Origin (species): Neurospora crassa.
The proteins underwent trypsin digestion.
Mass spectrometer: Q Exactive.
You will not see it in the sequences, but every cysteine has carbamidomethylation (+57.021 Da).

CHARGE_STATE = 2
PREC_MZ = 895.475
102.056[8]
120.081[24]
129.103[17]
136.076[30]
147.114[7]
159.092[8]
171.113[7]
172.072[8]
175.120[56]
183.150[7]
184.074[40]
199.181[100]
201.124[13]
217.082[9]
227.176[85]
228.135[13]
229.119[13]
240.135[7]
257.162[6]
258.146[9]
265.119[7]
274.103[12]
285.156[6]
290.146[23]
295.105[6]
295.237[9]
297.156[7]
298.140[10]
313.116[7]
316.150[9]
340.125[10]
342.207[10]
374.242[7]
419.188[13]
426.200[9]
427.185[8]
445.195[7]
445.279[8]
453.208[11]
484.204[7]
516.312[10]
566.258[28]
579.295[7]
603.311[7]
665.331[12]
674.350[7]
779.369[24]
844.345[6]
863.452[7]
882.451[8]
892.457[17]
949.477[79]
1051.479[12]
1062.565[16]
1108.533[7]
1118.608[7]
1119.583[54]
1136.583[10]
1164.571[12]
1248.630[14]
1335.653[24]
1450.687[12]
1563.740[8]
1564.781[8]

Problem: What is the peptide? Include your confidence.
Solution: LLLDSEGLGLNVFEDR
Est. probability: 0.99

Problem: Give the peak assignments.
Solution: 175.120 y(1), 290.146 y(2), 419.188 y(3), 566.258 y(4), 665.331 y(5), 779.369 y(6), 892.457 y(7), 949.477 y(8), 1062.565 y(9), 1119.583 y(10), 1248.630 y(11), 1335.653 y(12), 1450.687 y(13), 227.176 b(2), 199.181 a(2), 171.113 int(GL), 201.124 int(LD-CO), 217.082 int(SE), 228.135 int(LN), 229.119 int(LD), 274.103 int(SEG), 285.156 int(GLN), 298.140 int(LDS-H2O), 316.150 int(LDS), 445.195 int(LDSE), 102.056 imm. E, 120.081 imm. F

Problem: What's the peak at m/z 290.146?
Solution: m/z 290.146 is assigned as y(2), that is, the last 2 residues (DR), charge 1+.

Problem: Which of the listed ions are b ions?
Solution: b2.

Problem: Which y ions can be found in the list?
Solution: y1, y2, y3, y4, y5, y6, y7, y8, y9, y10, y11, y12 and y13.